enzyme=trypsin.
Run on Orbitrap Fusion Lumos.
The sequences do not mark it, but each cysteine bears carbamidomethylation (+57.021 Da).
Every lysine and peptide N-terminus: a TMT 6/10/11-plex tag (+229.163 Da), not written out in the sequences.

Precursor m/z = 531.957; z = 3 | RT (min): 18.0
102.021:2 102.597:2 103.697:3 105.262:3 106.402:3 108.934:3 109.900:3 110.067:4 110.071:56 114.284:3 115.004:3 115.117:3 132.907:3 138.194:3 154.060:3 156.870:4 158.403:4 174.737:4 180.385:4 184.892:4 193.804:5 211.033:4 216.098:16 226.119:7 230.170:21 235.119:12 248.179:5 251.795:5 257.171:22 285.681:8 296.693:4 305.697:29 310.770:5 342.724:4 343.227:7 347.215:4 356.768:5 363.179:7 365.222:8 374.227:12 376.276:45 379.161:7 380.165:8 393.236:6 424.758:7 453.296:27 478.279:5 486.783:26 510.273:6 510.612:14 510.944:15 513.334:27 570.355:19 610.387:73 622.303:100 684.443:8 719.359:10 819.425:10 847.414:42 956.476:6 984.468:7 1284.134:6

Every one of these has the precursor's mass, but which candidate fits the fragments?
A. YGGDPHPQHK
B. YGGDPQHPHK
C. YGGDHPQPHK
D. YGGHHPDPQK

The answer is B.

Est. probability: 99%
Ions assigned: 622.303 (b4+), 610.387 (y3+), 110.071 (Imm-H), 376.276 (y1+), 847.414 (b6+), 305.697 (y3++), 513.334 (y2+), 486.783 (y6++), 257.171 (y2++), 230.170 (whole tag), 235.119 (int HP), 374.227 (y4++), 719.359 (b5+), 819.425 (a6+), 226.119 (int PQ), 984.468 (b7+), 363.179 (int PQH), 956.476 (a7+), 393.236 (b1+)